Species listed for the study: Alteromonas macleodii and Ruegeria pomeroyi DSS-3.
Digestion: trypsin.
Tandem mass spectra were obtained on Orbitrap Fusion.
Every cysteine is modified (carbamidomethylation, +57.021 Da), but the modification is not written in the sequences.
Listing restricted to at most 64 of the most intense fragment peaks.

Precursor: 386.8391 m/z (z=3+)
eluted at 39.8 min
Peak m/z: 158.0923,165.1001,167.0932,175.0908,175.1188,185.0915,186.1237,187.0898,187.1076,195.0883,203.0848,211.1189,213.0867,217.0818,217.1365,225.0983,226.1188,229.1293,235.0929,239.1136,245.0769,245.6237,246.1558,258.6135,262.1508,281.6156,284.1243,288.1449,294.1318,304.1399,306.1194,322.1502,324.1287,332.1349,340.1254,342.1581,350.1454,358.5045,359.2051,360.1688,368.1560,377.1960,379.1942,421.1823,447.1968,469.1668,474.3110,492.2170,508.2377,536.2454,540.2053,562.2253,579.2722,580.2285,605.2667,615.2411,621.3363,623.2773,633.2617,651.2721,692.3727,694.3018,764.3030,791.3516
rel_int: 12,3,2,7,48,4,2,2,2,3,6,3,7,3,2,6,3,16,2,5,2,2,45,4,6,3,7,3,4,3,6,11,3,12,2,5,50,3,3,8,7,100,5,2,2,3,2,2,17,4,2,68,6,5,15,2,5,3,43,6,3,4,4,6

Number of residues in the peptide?
10 residues.

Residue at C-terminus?
R, that is, arginine.

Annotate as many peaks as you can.
158.09,y1-NH3
175.09,int(AM-CO)
175.12,y1
203.08,int(AM)
211.12,int(TH-CO)
213.09,b2-H2O
229.13,y2-NH3
239.11,int(TH)
246.16,y2
281.62,b5-H2O^2
284.12,int(PDA)
350.15,b3-H2O
360.17,y3-NH3
368.16,b3
377.20,y3
421.18,int(HPDA)
447.20,b4-H2O
508.24,y4
562.23,b5-H2O
579.27,y5
623.28,a6
633.26,b6-H2O
651.27,b6
694.30,y6
764.30,b7-H2O
791.35,y7

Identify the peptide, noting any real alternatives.
ETHPDAMMAR
Match confidence: almost certain

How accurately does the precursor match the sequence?
m/z calculated: 386.8392. Resulting error: -0.3 ppm.

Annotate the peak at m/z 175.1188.
You are looking at y1 at m/z 175.1188, which corresponds to the last residue (R), charge 1+.

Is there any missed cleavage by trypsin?
It has none.

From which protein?
DnaJ-like protein DjlA, putative (SPO1108, Q5LUE6, Ruegeria pomeroyi), residues 188 to 197.